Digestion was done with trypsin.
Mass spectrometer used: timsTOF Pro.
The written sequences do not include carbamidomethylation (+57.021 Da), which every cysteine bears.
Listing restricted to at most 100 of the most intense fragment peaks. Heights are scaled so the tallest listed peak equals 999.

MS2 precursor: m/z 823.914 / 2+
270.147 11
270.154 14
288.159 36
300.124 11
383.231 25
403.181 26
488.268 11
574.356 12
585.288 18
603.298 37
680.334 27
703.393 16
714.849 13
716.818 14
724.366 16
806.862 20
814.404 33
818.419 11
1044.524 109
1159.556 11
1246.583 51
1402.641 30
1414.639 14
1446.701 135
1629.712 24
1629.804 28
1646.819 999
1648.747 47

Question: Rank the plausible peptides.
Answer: SISISDPEDEEGIKK (99%)

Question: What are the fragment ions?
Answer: [(574.356, "y5+"), (703.393, "y6+"), (818.419, "y7+"), (1044.524, "y9+"), (1159.556, "y10+"), (1246.583, "y11+"), (680.334, "y12++"), (1446.701, "y13+"), (288.159, "b3+"), (488.268, "b5+"), (603.298, "b6+"), (714.849, "y13-H2O++"), (270.147, "b3-H2O+"), (383.231, "b4-H2O+"), (585.288, "b6-H2O+"), (1646.819, "prec+"), (403.181, "internal SISD")]

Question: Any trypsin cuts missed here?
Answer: Uncut after K14; total 1.

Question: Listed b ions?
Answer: b3, b5 and b6.